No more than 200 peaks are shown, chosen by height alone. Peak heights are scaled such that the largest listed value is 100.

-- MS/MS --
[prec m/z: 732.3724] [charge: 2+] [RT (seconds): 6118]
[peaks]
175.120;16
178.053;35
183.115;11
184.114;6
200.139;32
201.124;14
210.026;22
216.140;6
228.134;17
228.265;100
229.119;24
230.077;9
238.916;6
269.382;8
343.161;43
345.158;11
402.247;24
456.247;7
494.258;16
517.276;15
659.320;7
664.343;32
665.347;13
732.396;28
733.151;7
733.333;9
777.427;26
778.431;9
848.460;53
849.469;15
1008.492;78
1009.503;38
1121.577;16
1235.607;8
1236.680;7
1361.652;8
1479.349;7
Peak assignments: 1008.49 -> y8, 848.46 -> y7, 343.16 -> b3, 1009.50 -> y8 13C, 664.34 -> y5, 200.14 -> int NL-CO, 777.43 -> y6, 229.12 -> b2, 402.25 -> y3, 228.13 -> int NL, 1121.58 -> y9, 175.12 -> y1, 517.28 -> y4, 849.47 -> y7 13C, 201.12 -> a2, 665.35 -> y5 13C, 345.16 -> int LC(cam)A, 778.43 -> y6 13C, 230.08 -> int DN, 1235.61 -> y10, 456.25 -> b4
Possible peptides:
#1 LDNLC(cam)AIFDINR (0.99)
Precursor mass error: +4.4 ppm
Share of listed intensity explained: 64%
Stretches of unproven order: L1-D2, I10-N11

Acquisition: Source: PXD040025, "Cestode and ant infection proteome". This sample is of Temnothorax nylanderi origin. The digesting enzyme was trypsin. Precursors were fragmented using HCD; instrument: Q Exactive HF.